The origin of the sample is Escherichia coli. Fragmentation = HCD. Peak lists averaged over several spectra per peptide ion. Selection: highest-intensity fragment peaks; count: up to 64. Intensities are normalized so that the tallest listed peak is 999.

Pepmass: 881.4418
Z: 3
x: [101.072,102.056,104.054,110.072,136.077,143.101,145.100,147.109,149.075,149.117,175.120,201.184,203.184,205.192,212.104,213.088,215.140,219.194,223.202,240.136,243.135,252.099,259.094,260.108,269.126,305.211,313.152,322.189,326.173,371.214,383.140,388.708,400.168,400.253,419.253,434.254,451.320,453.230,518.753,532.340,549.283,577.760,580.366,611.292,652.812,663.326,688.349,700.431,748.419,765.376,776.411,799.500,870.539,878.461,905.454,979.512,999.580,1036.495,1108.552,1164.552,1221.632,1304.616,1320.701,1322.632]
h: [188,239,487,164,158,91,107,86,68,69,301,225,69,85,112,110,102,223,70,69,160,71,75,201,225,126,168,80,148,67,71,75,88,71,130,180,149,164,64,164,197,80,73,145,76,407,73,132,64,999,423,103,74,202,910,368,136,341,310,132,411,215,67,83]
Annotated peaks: 101.072 is imm Q; 102.056 is imm E; 104.054 is imm M; 175.120 is y1; 212.104 is int. PN; 215.140 is int. TL; 243.135 is int. IE; 260.108 is int. MQ; 269.126 is y4-NH3^2; 305.211 is intact tag; 313.152 is int. PNT; 322.189 is y2; 434.254 is b1; 453.230 is y3; 549.283 is b2; 663.326 is b3; 748.419 is a4; 765.376 is y6; 776.411 is b4; 878.461 is y7; 905.454 is b5; 979.512 is y8; 1036.495 is b6; 1108.552 is y9; 1164.552 is b7; 1221.632 is y10; 1304.616 is b9-H2O; 1320.701 is y11; 1322.632 is b9
Proposed peptide: (itraq8)-EDNIEMQGTVLETLPNTMFR (99%)
Mods: an iTRAQ 8-plex tag on the N-terminus
Molecular formula: C106[13C]7H184N29[15N]O38S2
Theoretical neutral mass: 2641.3034 Da
Bond coverage: 16 of 19
Protein match: Translation initiation factor IF-1 (infA, P69222)
Residues: 4-23
Order not fixed by the main ion series: G8-T9, P15-T17